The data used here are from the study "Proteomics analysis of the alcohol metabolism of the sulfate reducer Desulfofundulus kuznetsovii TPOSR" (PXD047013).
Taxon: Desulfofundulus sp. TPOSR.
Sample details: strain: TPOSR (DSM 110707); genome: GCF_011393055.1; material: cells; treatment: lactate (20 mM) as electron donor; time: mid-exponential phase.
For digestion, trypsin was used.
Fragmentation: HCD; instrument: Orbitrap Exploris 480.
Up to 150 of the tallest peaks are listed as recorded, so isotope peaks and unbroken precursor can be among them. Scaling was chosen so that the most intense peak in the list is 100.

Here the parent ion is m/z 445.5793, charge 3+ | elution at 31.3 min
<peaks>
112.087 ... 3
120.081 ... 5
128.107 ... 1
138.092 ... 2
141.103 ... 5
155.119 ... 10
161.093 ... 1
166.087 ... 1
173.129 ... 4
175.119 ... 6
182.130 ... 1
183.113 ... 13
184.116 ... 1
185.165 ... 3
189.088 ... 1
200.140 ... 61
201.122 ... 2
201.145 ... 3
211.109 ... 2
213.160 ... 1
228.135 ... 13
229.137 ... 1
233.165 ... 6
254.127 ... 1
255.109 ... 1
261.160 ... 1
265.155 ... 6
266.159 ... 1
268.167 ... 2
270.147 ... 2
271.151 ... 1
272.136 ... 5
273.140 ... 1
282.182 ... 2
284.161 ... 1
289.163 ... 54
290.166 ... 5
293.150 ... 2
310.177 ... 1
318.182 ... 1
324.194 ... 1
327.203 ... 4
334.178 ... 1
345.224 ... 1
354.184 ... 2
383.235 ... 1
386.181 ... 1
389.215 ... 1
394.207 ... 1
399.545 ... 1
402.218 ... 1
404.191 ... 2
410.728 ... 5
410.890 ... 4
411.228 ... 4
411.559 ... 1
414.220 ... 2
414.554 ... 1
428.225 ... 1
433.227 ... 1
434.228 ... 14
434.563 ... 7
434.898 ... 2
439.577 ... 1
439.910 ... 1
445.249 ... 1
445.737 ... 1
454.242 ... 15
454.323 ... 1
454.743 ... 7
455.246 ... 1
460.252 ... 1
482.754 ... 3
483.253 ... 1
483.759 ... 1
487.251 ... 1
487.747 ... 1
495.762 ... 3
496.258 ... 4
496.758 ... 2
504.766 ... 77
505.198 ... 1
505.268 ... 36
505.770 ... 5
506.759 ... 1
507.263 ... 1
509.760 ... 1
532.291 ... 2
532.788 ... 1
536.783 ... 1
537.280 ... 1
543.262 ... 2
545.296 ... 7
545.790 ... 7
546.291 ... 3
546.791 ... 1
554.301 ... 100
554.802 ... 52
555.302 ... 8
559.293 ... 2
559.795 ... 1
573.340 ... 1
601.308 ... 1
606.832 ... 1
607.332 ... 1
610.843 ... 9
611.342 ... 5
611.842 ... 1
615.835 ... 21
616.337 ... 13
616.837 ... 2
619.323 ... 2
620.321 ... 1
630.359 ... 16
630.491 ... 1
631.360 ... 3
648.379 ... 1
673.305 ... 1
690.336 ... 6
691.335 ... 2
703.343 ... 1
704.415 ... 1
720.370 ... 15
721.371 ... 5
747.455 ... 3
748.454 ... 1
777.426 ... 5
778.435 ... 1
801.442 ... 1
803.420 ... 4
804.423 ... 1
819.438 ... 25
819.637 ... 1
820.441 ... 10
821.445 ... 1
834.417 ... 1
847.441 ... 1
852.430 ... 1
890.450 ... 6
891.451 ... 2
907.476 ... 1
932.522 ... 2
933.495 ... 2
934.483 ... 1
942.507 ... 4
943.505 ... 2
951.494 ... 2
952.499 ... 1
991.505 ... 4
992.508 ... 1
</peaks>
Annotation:
112.087	immonium R-NH3
120.081	immonium F
161.093	int TS-CO
173.129	int VT-CO
175.119	y1
183.113	int VT-H2O
184.116	int VT-H2O isotope
185.165	int LV-CO
189.088	int TS
200.140	a2
201.122	int VT
201.145	a2 isotope
211.109	b2-NH3
213.160	int LV
228.135	b2
229.137	b2 isotope
233.165	int LF-CO
261.160	int LF
271.151	y2-H2O
272.136	y2-NH3
273.140	y2-NH3 isotope
289.163	y2
290.166	y2 isotope
310.177	b3-NH3
327.203	b3
354.184	y5++
386.181	y3-H2O
404.191	y3
410.728	y6++
411.228	y6++ isotope
439.577	precursor-H2O+++
439.910	precursor-H2O+++ isotope
454.242	y7++
454.743	y7++ isotope
455.246	y7++ 2nd isotope
495.762	y8-H2O++
496.258	y8-NH3++
496.758	y8-NH3++ isotope
504.766	y8++
505.268	y8++ isotope
505.770	y8++ 2nd isotope
532.291	int LFRD
543.262	y4-NH3
545.296	y9-H2O++
545.790	y9-NH3++
546.291	y9-NH3++ isotope
546.791	y9-NH3++ 2nd isotope
554.301	y9++
554.802	y9++ isotope
555.302	y9++ 2nd isotope
610.843	y10++
611.342	y10++ isotope
611.842	y10++ 2nd isotope
690.336	y5-NH3
691.335	y5-NH3 isotope
803.420	y6-NH3
804.423	y6-NH3 isotope
890.450	y7-NH3
891.451	y7-NH3 isotope
907.476	y7
991.505	y8-NH3
992.508	y8-NH3 isotope
Best hit: NLVTSLFRDNR
Match confidence: 99%
Monoisotopic mass: 1333.7102 Da | Intensity explained: 70% | Bond coverage: 9 of 10 | Measured neutral mass: 1333.716 Da | Residues whose order the peaks leave open: F7-R8